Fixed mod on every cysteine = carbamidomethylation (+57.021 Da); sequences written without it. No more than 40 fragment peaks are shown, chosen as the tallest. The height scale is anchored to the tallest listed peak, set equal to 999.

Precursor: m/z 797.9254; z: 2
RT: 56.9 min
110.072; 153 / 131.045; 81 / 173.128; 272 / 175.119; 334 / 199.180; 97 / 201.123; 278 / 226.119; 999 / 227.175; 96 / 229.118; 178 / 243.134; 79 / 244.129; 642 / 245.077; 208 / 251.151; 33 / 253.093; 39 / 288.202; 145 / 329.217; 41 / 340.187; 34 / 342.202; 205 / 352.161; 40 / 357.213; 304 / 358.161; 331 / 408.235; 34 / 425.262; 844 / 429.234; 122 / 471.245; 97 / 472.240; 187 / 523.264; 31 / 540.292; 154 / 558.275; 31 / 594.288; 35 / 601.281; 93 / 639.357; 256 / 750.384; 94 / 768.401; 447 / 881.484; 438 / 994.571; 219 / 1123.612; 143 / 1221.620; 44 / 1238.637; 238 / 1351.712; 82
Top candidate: (carb)-SLLDELLEVDHIR 0.99
Modifications: carbamylation on the N-terminus
Calculated mass: 1593.8362 Da
Precursor mass error: +0.0 ppm
Source protein: Sterol O-acyltransferase 1 (SOAT1, P35610)
Precursor neutral mass: 1593.836 Da
Order not shown by the fragments: none
Peak labels:
175.12  y1
288.20  y2
425.26  y3
540.29  y4
639.36  y5
768.40  y6
881.48  y7
994.57  y8
1123.61  y9
1238.64  y10
1351.71  y11
131.05  b1
244.13  b2
357.21  b3
472.24  b4
601.28  b5
408.24  y3-NH3
523.26  y4-NH3
750.38  y6-H2O
1221.62  y10-NH3
226.12  b2-H2O
329.22  a3
199.18  internal-LL-CO
201.12  internal-LD-CO
227.18  internal-LL
229.12  internal-LD
243.13  internal-EL
245.08  internal-DE
251.15  internal-HI
253.09  internal-DH
342.20  internal-LLD
352.16  internal-VDH
358.16  internal-LDE
471.25  internal-LLDE
110.07  imm. H

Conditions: The sample material stems from Homo sapiens. Conditions of this sample: strain: U1810; material: lung cancer cell line cells; time: 32 h after transfection; method: TMT-10plex, HiRIEF, Q Exactive. Protease for the digest: trypsin. Ions fragmented via HCD.